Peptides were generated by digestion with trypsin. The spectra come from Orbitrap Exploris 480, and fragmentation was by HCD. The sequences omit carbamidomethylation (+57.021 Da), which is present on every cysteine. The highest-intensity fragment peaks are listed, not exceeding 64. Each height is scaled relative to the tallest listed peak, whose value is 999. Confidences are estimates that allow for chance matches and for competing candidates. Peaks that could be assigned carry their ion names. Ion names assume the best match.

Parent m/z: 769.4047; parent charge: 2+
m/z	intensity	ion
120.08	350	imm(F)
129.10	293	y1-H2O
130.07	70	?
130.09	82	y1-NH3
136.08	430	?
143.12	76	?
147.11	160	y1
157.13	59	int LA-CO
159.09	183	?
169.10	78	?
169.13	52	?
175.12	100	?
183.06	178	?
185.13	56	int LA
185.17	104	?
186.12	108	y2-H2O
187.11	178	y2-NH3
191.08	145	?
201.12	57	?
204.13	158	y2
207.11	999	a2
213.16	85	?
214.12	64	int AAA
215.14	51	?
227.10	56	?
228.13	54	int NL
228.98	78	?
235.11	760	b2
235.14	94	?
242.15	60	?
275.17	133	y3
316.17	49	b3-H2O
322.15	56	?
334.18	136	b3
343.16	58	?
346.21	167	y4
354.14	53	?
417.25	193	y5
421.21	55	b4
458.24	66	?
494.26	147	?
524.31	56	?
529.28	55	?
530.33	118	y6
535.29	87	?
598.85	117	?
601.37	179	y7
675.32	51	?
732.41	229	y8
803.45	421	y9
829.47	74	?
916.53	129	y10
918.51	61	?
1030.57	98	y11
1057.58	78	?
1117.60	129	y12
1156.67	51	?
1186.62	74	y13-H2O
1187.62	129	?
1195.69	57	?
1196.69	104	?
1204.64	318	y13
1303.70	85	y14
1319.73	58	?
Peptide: SFVSSNLAMALAAAGK [0.99]
Modifications: none
Elemental formula: C67H112N18O21S
Mass error: -1.4 ppm
Share of listed intensity explained: 64%
Neutral mass: 1536.795 Da